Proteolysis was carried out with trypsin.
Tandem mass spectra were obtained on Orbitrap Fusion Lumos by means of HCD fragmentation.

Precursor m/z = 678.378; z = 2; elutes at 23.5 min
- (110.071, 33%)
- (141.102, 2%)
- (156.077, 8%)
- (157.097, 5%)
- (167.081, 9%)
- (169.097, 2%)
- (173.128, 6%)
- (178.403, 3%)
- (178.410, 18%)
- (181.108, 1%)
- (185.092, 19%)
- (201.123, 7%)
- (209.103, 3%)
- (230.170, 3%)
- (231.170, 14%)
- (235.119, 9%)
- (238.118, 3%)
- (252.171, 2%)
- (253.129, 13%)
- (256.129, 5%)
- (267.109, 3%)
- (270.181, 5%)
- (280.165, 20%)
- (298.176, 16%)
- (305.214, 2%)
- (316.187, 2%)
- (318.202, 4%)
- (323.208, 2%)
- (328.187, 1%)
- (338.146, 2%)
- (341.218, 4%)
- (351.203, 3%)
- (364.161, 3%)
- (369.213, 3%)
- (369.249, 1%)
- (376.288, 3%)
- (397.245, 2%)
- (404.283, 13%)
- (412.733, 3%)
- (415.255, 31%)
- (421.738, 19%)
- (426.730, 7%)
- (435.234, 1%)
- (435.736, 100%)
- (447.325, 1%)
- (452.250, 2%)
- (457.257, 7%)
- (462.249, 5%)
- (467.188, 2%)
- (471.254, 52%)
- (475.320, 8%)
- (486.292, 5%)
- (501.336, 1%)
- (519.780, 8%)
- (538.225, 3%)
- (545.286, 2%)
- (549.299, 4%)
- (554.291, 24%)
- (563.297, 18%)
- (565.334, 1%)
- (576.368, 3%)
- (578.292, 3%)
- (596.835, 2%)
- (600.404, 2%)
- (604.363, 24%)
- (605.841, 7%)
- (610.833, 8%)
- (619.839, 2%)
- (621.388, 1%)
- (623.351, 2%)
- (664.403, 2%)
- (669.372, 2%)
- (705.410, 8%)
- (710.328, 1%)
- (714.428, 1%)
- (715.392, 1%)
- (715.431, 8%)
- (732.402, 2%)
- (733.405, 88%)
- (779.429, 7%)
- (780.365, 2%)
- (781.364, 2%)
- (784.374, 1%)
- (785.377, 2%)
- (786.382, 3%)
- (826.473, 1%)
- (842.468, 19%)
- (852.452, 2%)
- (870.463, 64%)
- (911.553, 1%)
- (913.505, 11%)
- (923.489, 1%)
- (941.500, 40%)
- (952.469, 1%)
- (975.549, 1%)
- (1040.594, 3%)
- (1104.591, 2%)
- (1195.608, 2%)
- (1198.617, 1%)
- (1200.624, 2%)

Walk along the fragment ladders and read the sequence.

The precursor is at m/z 678.378, its charge is 2+, and its neutral mass is 1354.741 Da.

Series: y; read from: C-terminus; start: water plus a proton (19.018):
y2 231.170: +212.152 = a gap that fits L/I + V (order open)
y3 318.202: +87.032 = S
y4 415.255: +97.053 = P
y5 486.292: +71.037 = A
y6 623.351: +137.059 = H
y 952.469: +329.118 = an unread stretch
Taking the last y ion from MH+ leaves 403.28 = V with the terminal +304.21

From a start of one proton (1.007), the b ions read from the N-terminal end:
b1 404.283: +403.276 = V with the terminal +304.21
b2 475.320: +71.037 = A
b3 604.363: +129.043 = E
b4 733.405: +129.042 = E
b5 870.463: +137.058 = H
b6 941.500: +71.037 = A

Result: [TMTpro]-VAEEHAPS[212.152], incomplete where a mass is shown.

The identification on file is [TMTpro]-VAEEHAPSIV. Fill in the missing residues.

The gap of 212.152 is IV, calculated 212.152.
Total: 1354.742 Da calculated, 1354.741 Da from the precursor.

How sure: 0.99
Assigned peaks: 435.736 is b5++ | 733.405 is b4 | 870.463 is b5 | 471.254 is b6++ | 941.500 is b6 | 110.071 is imm. H | 415.255 is y4 | 554.291 is b8-H2O++ | 604.363 is b3 | 280.165 is internal-PSI-H2O | 842.468 is a5 | 185.092 is internal-PS | 563.297 is b8++ | 298.176 is internal-PSI | 231.170 is y2 | 404.283 is b1 | 913.505 is a6 | 167.081 is internal-PS-H2O | 475.320 is b2 | 519.780 is b7++ | 705.410 is a4 | 610.833 is b9-H2O++ | 426.730 is b5-H2O++ | 201.123 is internal-SI | 173.128 is internal-SI-CO | 256.129 is internal-APS | 486.292 is y5 | 462.249 is b6-H2O++ | 157.097 is internal-PS-CO | 318.202 is y3 | 267.109 is internal-EH | 238.118 is internal-APS-H2O | 209.103 is internal-HA | 376.288 is a1 | 369.213 is internal-APSI | 576.368 is a3 | 397.245 is y4-H2O | 467.188 is internal-AEEH | 619.839 is b9++ | 338.146 is internal-EHA | 669.372 is p-H2O++ | 305.214 is tag ion | 623.351 is y6 | 141.102 is internal-AP-CO | 852.452 is b5-H2O | 169.097 is internal-AP | 923.489 is b6-H2O | 447.325 is a2 | 952.469 is y9 | 181.108 is internal-HA-CO | 715.392 is b4-H2O